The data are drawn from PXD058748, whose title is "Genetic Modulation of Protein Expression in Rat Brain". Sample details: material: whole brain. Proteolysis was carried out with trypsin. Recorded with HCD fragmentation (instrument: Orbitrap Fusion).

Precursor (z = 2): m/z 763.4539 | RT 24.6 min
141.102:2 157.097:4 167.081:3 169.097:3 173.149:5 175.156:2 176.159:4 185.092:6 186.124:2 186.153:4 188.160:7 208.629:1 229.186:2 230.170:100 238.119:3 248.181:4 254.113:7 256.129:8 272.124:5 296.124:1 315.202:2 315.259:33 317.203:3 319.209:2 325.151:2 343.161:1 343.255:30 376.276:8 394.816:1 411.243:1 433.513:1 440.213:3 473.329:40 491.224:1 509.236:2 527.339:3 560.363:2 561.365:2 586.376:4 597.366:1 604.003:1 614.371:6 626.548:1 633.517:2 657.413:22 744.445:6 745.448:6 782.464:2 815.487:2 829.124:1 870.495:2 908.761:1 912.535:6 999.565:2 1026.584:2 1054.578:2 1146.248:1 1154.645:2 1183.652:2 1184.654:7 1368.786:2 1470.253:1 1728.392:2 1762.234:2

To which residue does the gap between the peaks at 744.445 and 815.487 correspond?
A gap of 71.042 fits alanine (A), residue mass 71.037.

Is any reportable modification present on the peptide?
Yes, this peptide carries a TMT 6/10/11-plex tag on the N-terminus and a TMT 6/10/11-plex tag on K11.

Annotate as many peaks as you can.
141.102 (int(PA-CO)), 157.097 (int(PS-CO)), 167.081 (int(PS-H2O)), 169.097 (int(PA)), 185.092 (int(PS)), 230.170 (whole tag), 238.119 (int(SPA-H2O)), 254.113 (int(PSS-H2O)), 256.129 (int(SPA)), 272.124 (int(PSS)), 315.259 (a1+), 343.161 (int(SSPA)), 343.255 (b1+), 376.276 (y1+), 440.213 (int(PSSPA)), 473.329 (y2+), 527.339 (b3+), 560.363 (y3+), 586.376 (a4+), 614.371 (b4+), 657.413 (y4+), 744.445 (y5+), 782.464 (b6+), 815.487 (y6+), 912.535 (y7+), 999.565 (y8+), 1183.652 (y10+)

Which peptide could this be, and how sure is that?
(tmt)-LPSSPASPSPK(tmt), probability 0.99

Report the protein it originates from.
Band 4.1-like protein 1 (Epb41l1, Q9WTP0), residues 538 to 548.

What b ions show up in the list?
b1, b3, b4 and b6.